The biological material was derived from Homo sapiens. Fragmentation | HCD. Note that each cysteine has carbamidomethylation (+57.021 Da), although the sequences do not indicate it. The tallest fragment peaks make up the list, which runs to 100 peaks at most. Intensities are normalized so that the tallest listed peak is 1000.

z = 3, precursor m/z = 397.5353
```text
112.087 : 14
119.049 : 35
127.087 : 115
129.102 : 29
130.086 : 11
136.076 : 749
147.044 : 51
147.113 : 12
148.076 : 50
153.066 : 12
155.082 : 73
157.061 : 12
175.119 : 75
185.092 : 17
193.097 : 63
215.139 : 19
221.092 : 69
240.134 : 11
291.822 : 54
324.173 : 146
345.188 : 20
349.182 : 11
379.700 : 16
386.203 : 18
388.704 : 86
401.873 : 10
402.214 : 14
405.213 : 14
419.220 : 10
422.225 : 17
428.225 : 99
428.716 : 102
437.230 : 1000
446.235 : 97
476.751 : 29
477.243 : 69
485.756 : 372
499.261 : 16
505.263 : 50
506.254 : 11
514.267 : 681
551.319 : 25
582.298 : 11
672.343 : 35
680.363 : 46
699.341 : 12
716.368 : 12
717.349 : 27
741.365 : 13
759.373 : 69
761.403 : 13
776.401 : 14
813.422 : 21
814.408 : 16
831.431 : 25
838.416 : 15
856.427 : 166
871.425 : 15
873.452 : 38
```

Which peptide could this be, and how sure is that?
YGPPSSRPSSR
Estimated confidence: 99%

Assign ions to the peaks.
175.119 = y1 | 349.182 = y3 | 446.235 = y4 | 345.188 = y6^2 | 776.401 = y7 | 388.704 = y7^2 | 873.452 = y8 | 437.230 = y8^2 | 291.822 = y8^3 | 485.756 = y9^2 | 324.173 = y9^3 | 514.267 = y10^2 | 221.092 = b2 | 428.225 = y4-H2O | 672.343 = y6-NH3 | 759.373 = y7-NH3 | 379.700 = y7-H2O^2 | 856.427 = y8-NH3 | 428.716 = y8-NH3^2 | 476.751 = y9-H2O^2 | 477.243 = y9-NH3^2 | 505.263 = y10-H2O^2 | 193.097 = a2 | 127.087 = GP-CO internal | 155.082 = GP internal | 185.092 = PS internal | 112.087 = R-NH3 immonium | 136.076 = Y immonium